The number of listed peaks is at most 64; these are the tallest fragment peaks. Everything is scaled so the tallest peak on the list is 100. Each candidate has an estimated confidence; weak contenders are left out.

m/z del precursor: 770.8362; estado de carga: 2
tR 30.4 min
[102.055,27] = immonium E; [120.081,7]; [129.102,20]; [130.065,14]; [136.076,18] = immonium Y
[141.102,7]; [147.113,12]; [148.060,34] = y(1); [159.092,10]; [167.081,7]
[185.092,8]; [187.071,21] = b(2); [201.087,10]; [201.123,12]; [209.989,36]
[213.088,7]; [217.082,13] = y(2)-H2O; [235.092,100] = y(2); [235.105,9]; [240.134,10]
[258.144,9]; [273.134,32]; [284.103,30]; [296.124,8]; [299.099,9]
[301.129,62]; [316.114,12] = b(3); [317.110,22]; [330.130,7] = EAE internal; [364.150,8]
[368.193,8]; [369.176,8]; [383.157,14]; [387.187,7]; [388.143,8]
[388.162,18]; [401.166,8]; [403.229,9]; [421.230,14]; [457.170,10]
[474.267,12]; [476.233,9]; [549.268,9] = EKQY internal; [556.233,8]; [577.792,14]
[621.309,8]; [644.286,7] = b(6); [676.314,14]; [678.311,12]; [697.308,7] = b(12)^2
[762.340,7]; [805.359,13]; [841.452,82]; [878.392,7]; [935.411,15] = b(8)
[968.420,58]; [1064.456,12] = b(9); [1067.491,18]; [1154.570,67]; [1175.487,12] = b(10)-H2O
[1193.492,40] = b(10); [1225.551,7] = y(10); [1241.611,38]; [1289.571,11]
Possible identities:
1. ADEAEKQYEEISE (confident, 99%)
Mods: none
Formula: C64H97N15O29
Precursor error: +0.1 ppm
Share of listed intensity explained: 29%
Cleavages seen: 8 of 12
Protein: Tropomyosin-like (LOC116303629, A0A6P8IPS3)

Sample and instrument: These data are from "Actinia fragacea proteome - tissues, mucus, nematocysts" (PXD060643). The material is from Actinia fragacea. Recorded for this sample: extract: SDT buffer protein extract, trypsin digest. Digestion protease: trypsin. The instrument used was Q Exactive HF.